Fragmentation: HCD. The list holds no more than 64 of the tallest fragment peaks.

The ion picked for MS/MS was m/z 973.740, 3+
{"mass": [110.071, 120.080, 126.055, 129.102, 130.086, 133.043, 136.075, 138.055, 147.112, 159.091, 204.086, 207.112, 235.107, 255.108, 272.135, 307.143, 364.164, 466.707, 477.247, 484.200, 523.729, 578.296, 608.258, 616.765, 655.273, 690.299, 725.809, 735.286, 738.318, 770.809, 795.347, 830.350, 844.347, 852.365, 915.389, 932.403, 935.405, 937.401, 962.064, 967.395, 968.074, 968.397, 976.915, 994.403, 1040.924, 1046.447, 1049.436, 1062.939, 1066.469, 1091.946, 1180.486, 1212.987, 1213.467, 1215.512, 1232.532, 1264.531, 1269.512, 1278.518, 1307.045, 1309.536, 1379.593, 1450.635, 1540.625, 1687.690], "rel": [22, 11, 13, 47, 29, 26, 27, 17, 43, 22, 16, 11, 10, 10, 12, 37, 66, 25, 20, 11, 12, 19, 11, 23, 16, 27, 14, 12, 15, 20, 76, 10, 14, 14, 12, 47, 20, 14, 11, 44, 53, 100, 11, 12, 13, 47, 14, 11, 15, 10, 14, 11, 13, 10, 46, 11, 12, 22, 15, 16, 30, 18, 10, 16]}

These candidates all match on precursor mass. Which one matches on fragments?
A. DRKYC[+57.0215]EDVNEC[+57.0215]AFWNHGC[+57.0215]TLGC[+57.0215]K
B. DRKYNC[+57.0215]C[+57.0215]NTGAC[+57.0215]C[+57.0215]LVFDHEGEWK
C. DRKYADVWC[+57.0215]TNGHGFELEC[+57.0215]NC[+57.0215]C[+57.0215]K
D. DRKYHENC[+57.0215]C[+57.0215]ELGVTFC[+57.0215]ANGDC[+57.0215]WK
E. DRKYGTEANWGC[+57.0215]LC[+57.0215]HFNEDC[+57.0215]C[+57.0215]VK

DRKYC[+57.0215]EDVNEC[+57.0215]AFWNHGC[+57.0215]TLGC[+57.0215]K (A). Totals of matched b and y ions: 35 for A, 3 for B, 4 for C, 3 for D and 2 for E.

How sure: 99%
What each peak is:
  110.071 imm(H)
  120.080 imm(F)
  129.102 y_1-H2O
  130.086 y_1-NH3
  133.043 imm(C(cam))
  136.075 imm(Y)
  147.112 y_1
  159.091 imm(W)
  255.108 b_2-NH3
  272.135 b_2
  307.143 y_2
  364.164 y_3
  466.707 y_8^2
  477.247 y_4
  484.200 b_7^2
  523.729 y_9^2
  578.296 y_5
  608.258 y_10-NH3^2
  616.765 y_10^2
  655.273 b_10^2
  690.299 y_11^2
  725.809 y_12^2
  735.286 b_11^2
  738.318 y_6
  770.809 b_12^2
  795.347 y_7
  844.347 b_13^2
  852.365 b_6
  915.389 y_8-NH3
  932.403 y_8
  967.395 b_7
  968.074 precursor-NH3^3
  968.397 y_16-NH3^2
  976.915 y_16^2
  994.403 b_15^2
  1046.447 y_9
  1049.436 b_8-NH3
  1062.939 b_16^2
  1066.469 b_8
  1180.486 b_9
  1212.987 b_19-H2O^2
  1213.467 b_19-NH3^2
  1215.512 y_10-NH3
  1232.532 y_10
  1269.512 b_20-H2O^2
  1278.518 b_20^2
  1307.045 b_21^2
  1309.536 b_10
  1379.593 y_11
  1450.635 y_12
  1540.625 b_12
  1687.690 b_13